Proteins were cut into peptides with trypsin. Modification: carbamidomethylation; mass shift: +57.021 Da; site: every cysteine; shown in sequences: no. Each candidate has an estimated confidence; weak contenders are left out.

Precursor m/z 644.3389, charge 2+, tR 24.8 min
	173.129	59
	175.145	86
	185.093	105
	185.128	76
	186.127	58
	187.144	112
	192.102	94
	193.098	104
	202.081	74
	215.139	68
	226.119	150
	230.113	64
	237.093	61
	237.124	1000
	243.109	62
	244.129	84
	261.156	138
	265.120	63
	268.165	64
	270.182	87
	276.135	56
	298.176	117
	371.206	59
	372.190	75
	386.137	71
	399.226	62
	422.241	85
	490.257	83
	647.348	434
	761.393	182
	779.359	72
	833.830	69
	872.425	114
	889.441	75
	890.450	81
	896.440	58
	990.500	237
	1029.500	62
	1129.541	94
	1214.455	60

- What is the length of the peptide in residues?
  Number of residues: 11.

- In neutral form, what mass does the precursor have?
  Result 1286.663 Da; calc: (m/z − 1.00728) × 2.

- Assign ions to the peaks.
  422.241 y3 +FQK, 647.348 y5 +PQ, 761.393 y6 +N, 889.441 y7 +Q, 990.500 y8 +T, 185.093 b2 +(ac)-AA, 298.176 b3 +L, 399.226 b4 +T, 872.425 y7-NH3, 270.182 a3, 890.450 y7 13C

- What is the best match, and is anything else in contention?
  #1 (ac)-AALTQNPQFQK [near certain]

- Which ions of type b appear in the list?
  b2, b3 and b4.

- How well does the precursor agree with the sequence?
  Calculated m/z 644.3382 implies an error of +1.0 ppm.

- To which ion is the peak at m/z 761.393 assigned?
  Peak m/z 761.393 -> y6: the last 6 residues (NPQFQK), charge 1+.

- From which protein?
  Glucose-6-phosphate isomerase (GPI, A0A8U0RW03, Mustela putorius), residues 2 to 12; number of other genes with the same peptide: 1.